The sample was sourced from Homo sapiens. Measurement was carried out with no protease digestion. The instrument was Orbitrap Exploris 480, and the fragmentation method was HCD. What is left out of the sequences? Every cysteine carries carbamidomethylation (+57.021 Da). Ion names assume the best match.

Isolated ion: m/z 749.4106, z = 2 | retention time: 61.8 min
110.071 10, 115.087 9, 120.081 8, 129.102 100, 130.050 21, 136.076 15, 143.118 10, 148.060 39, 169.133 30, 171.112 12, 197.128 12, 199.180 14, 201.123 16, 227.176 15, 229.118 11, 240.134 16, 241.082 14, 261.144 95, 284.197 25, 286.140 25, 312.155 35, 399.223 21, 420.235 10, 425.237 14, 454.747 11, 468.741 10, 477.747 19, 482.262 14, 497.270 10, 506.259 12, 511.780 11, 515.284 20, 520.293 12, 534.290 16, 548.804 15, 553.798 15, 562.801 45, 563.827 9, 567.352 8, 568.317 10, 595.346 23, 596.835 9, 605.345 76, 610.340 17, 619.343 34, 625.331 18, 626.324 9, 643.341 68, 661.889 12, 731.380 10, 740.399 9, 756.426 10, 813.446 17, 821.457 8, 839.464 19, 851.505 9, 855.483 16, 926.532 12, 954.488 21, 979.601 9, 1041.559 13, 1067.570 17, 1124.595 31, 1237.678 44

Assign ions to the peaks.
148.060	y1 +E
261.144	y2 +L
855.483	y8
130.050	b1 +[Acetyl]-S
515.284	b4 +EKK
643.341	b5 +Q
740.399	b6 +P
839.464	b7 +V
420.235	b7++
954.488	b8 +D
477.747	b8++
1067.570	b9 +L
534.290	b9++
1124.595	b10 +G
562.801	b10++
1237.678	b11 +L
619.343	b11++
241.082	b2-H2O
497.270	b4-H2O
625.331	b5-H2O
821.457	b7-H2O
468.741	b8-H2O++
553.798	b10-H2O++
610.340	b11-H2O++
143.118	internal-LG-CO
169.133	internal-PV-CO
171.112	internal-LG
197.128	internal-PV
199.180	internal-LL-CO
201.123	internal-DL-CO
227.176	internal-LL
229.118	internal-DL
284.197	internal-LGL
286.140	internal-DLG
312.155	internal-PVD
399.223	internal-DLGL
425.237	internal-PVDL
482.262	internal-PVDLG
595.346	internal-PVDLGL

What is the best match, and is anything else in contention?
* [Acetyl]-SEKKQPVDLGLLE [0.99]